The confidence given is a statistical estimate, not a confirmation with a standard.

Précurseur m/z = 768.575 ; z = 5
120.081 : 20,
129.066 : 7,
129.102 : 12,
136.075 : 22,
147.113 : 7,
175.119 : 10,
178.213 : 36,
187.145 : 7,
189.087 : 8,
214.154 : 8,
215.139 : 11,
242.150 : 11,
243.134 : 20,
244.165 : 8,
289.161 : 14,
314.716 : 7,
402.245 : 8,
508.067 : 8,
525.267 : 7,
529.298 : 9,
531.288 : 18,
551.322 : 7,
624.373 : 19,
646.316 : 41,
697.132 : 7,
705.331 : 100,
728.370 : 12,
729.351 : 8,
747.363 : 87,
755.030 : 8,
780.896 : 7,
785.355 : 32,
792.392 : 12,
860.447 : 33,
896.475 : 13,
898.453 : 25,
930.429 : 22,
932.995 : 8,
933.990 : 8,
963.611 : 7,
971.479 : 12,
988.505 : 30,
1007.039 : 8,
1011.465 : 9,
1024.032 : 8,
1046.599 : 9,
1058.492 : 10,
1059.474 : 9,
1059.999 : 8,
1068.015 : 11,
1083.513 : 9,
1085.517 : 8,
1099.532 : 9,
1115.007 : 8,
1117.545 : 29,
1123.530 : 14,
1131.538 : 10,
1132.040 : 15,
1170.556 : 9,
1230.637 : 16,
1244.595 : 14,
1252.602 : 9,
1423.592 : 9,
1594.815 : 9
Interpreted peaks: no assignments
Leading candidate: no peptide assigned
Precursor neutral mass: 3837.839 Da

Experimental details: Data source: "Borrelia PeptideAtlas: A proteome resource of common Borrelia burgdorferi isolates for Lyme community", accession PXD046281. The biological source of the sample is Borreliella burgdorferi. Sample conditions: run type: fraction series; strain: B31-5A4; extract: total proteome, high pH reversed-phase fractionation; fraction: fraction 1.